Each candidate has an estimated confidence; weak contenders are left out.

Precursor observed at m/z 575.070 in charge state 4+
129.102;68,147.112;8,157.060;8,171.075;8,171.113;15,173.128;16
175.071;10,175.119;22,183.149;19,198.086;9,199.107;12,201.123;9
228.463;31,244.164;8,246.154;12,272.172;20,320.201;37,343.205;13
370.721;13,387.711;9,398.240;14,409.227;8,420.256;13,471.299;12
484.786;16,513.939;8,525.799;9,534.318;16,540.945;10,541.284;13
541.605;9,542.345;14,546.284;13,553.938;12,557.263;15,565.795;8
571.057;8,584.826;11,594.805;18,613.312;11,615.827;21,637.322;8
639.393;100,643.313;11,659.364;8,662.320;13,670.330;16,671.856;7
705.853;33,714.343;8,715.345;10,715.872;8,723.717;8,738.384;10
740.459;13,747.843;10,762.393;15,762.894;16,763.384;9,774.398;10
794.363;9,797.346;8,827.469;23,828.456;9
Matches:
1) KESRPGLVTVTSSQSTPAKAPR, very high
PTMs: none | Matched intensity: 36% | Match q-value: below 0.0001 | Protein match: Denticleless protein homolog (DTL, Q9NZJ0) | Protein positions: 414-435 | Neutral mass: 2296.251 Da
Annotation:
* 175.119 = y1
* 272.172 = y2
* 343.205 = y3
* 471.299 = y4
* 542.345 = y5
* 639.393 = y6
* 320.201 = y6++
* 370.721 = y7++
* 827.469 = y8
* 615.827 = y12++
* 715.872 = y14++
* 723.717 = y21+++
* 484.786 = b9++
* 534.318 = b10++
* 525.799 = b10-NH3++
* 398.240 = int. TPAK

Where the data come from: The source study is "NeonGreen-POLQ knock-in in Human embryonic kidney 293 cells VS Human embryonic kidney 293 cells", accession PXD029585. The sample originates from Homo sapiens. Sample details: strain: HEK-293T; material: nuclear extract; extract: mNeonGreen-Trap immunoprecipitation. Proteolysis was carried out with trypsin. The spectra come from Orbitrap Exploris 480, and fragmentation was by HCD.